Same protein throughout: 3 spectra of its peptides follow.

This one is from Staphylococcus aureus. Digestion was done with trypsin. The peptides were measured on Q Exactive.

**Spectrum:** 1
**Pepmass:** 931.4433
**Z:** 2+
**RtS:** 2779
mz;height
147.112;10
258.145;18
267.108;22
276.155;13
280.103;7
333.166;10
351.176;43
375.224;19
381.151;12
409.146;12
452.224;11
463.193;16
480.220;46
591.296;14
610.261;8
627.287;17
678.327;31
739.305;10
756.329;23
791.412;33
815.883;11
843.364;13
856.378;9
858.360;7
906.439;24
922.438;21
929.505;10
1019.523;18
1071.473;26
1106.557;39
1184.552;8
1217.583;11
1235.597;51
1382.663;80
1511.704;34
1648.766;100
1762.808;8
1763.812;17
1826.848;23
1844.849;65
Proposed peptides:
- VNHEFESLDLSSEVEK	99%
Explained peaks:
y1 +K	147.112
y2 +E	276.155
y3 +V	375.224
y5 +SE	591.296
y6 +S	678.327
y7 +L	791.412
y8 +D	906.439
y9 +L	1019.523
y10 +S	1106.557
y11 +E	1235.597
y12 +F	1382.663
y13 +E	1511.704
y14 +H	1648.766
y15 +N	1762.808
b3 +VNH	351.176
b4 +E	480.220
b5 +F	627.287
b6 +E	756.329
b7 +S	843.364
b9 +LD	1071.473
b10 +L	1184.552
y2-18	258.145
y11-18	1217.583
y14-18(2+)	815.883
b3-18	333.166
b4-17	463.193
b5-17	610.261
b6-17	739.305
a4	452.224
precursor-18(2+)	922.438
int(HE)	267.108
int(NHE)	381.151

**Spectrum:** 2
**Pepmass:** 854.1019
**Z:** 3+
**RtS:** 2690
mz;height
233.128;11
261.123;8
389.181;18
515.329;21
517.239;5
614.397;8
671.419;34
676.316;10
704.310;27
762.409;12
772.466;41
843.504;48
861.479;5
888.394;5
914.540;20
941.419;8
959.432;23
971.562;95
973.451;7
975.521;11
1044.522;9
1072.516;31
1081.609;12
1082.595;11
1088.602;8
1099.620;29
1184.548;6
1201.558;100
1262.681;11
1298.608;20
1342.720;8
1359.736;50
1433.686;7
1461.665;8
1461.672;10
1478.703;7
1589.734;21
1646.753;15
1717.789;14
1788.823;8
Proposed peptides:
- VESHNHPSAIEPYQGAATGVGGIIR	99%
Explained peaks:
y5	515.329
y6 +V	614.397
y7 +G	671.419
y8 +T	772.466
y9 +A	843.504
y10 +A	914.540
y11 +G	971.562
y12 +Q	1099.620
y13 +Y	1262.681
y14 +P	1359.736
b6	704.310
b8 +PS	888.394
b9 +A	959.432
b10 +I	1072.516
b11 +E	1201.558
b12 +P	1298.608
b13 +Y	1461.672
b14 +Q	1589.734
b15 +G	1646.753
b16 +A	1717.789
b17 +A	1788.823
y12-18	1081.609
y12-17	1082.595
y14-17	1342.720
b9-18	941.419
a6	676.316
a10	1044.522
a13	1433.686
int(PY-28)	233.128
int(PY)	261.123
int(PYQ)	389.181
int(PYQGA)	517.239
Probably co-isolated: LNDYDLNVTQATVSR [z=2] - y7 762.409, y8 861.479, y9 975.521, y10 1088.602

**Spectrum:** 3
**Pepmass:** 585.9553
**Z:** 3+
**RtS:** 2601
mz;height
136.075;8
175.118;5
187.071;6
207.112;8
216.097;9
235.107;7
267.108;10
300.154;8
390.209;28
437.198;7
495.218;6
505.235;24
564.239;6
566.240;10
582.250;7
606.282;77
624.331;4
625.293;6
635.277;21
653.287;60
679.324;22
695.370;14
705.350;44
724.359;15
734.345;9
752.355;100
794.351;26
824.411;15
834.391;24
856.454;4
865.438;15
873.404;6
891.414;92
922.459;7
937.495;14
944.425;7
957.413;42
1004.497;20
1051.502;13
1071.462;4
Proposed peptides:
- HELDSAVIGEVTDTNR	99%
Explained peaks:
y1 +R	175.118
y3 +TN	390.209
y4 +D	505.235
y5 +T	606.282
y6 +V	705.350
y7 +E	834.391
y8 +G	891.414
y9 +I	1004.497
b2 +HE	267.108
b4 +LD	495.218
b5 +S	582.250
b6 +A	653.287
b7 +V	752.355
b8 +I	865.438
b9 +G	922.459
b10 +E	1051.502
b14(2+)	734.345
y8-18	873.404
b5-18	564.239
b6-18	635.277
a6	625.293
a7	724.359
int(GE)	187.071
int(TN)	216.097
int(IGE)	300.154

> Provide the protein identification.
Phosphoribosylformylglycinamidine synthase subunit PurL (purL, P65900).

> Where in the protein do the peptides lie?
VESHNHPSAIEPYQGAATGVGGIIR (97-121), HELDSAVIGEVTDTNR (341-356), VNHEFESLDLSSEVEK (597-612).

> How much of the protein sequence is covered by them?
Residues covered: 57; residues in the protein: 729; coverage: 8%.